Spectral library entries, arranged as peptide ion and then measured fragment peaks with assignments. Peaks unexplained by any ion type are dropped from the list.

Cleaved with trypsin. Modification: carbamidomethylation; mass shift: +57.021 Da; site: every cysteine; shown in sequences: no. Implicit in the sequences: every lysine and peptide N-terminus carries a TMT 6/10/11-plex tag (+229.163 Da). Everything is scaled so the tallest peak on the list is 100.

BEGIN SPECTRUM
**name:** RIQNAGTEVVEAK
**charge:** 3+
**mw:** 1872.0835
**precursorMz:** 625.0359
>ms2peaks
230.170|76 intact tag
371.232|7 b4++
376.275|66 y1
406.751|9 b5++
435.260|10 b6++
447.312|73 y2
476.779|9 b7-H2O++
485.784|15 b7++
541.300|15 b8-H2O++
550.306|100 b8++
558.342|13 y3-H2O
576.355|67 y3
599.840|23 b9++
649.372|7 b10++
675.423|42 y4
724.428|9 b4-NH3
774.488|11 y5
970.559|6 b7
1071.609|9 a8
1082.579|6 b8-NH3
1099.605|25 b8
1198.668|7 b9
END SPECTRUM
ID confidence: high, 99%

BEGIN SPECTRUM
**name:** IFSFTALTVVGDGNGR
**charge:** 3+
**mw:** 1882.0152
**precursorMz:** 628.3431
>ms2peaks
112.087|9 R-NH3 immonium
120.081|56 F immonium
158.092|20 y1-NH3
175.119|27 y1
230.170|100 intact tag
315.258|10 a1
343.253|17 b1
403.204|53 y4
490.322|9 b2
518.231|8 y5
559.343|7 b3-H2O
575.250|35 y6
577.353|22 b3
674.319|29 y7
724.419|17 b4
773.386|9 y8
807.458|23 b5-H2O
825.469|21 b5
874.433|7 y9
896.503|28 b6
END SPECTRUM
ID confidence: high, 99%